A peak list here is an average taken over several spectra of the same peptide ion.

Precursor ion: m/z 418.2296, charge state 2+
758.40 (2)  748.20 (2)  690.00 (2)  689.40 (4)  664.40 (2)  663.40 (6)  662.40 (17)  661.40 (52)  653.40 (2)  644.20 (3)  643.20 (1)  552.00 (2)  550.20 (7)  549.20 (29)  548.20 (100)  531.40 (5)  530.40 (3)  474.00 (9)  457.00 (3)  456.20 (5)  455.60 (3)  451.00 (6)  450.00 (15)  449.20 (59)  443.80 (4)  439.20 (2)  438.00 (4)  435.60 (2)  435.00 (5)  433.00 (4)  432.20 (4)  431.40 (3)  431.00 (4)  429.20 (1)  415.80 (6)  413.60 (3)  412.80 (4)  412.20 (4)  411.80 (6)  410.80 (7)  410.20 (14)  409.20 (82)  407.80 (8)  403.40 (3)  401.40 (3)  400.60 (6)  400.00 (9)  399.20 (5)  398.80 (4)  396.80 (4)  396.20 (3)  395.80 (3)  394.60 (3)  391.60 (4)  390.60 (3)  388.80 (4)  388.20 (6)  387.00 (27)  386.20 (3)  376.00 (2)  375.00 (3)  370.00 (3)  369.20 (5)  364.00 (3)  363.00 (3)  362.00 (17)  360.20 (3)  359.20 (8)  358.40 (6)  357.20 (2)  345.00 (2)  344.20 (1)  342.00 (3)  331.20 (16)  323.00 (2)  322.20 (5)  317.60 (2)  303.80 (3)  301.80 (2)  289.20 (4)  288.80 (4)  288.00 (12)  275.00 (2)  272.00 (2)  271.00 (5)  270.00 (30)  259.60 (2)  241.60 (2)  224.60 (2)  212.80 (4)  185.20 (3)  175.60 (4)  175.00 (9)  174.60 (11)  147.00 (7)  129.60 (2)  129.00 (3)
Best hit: SSIVSSQK (prob. 99%)
Mods: none
Theoretical neutral mass: 834.4447 Da
Explained intensity: 59%
Order taken from the database: S6-K8
Matched peaks: 362.00 (y3) | 449.20 (y4) | 548.20 (y5) | 661.40 (y6) | 331.20 (y6^2+) | 175.00 (b2) | 288.00 (b3) | 387.00 (b4) | 474.00 (b5) | 270.00 (b3-H2O) | 456.20 (b5-H2O) | 409.20 (prec-H2O^2+) | 363.00 (y3 isotope) | 549.20 (y5 isotope) | 662.40 (y6 isotope)

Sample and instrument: Sample organism: Danio rerio. Fragmentation method: CID. Fragment m/z values are accurate only to about 0.5.